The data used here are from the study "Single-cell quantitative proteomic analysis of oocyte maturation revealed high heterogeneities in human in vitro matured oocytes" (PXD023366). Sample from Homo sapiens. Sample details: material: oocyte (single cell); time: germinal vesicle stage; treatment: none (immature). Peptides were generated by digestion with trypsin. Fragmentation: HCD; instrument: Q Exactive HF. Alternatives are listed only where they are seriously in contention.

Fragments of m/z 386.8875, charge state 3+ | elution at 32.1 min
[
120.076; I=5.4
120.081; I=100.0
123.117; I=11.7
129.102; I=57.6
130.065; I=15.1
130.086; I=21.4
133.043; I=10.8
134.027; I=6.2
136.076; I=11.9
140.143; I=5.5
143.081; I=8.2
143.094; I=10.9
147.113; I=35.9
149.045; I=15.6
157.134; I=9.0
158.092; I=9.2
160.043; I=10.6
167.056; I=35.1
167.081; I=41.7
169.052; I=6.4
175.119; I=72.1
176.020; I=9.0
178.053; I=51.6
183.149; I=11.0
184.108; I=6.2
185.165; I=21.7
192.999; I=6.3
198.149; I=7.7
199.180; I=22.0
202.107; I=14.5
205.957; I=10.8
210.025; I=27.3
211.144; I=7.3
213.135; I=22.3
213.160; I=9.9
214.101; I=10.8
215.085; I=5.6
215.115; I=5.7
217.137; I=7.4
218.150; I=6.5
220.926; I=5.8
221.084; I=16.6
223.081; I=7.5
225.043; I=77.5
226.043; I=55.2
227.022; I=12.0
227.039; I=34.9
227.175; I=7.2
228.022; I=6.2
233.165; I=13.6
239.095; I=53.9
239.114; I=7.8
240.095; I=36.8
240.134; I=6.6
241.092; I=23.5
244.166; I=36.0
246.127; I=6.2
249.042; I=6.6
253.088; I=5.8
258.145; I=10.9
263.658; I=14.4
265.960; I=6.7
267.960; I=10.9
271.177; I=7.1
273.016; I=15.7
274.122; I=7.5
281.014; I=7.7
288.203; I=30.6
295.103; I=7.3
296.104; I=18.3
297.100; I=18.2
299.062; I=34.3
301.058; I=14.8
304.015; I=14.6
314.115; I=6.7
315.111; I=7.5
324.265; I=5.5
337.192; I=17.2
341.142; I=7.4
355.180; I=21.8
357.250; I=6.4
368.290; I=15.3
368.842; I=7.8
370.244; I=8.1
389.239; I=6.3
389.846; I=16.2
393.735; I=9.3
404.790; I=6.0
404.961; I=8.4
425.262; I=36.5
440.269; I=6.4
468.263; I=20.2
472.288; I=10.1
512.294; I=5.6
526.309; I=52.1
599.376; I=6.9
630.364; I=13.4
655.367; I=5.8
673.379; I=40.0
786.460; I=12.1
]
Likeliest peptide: QMLLFTHIR
Probability: 0.99
Elemental formula: C53H87N15O12S
Theoretical neutral mass: 1157.6379 Da
Mass error: +2.4 ppm
Bonds covered: 6 of 8
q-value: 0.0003
Source protein: E3 ubiquitin-protein ligase HUWE1 (HUWE1, Q7Z6Z7)
Residues: 254-262
Taxon: Homo sapiens
Order not fixed by the main ion series: Q1-L3
Annotation:
120.081 → imm F
158.092 → y_1-17
175.119 → y_1
213.135 → y_3^2
263.658 → y_4^2
271.177 → y_2-17
288.203 → y_2
337.192 → y_5^2
355.180 → b_3-18
393.735 → y_6^2
425.262 → y_3
468.263 → b_4-18
526.309 → y_4
655.367 → y_5-18
673.379 → y_5
786.460 → y_6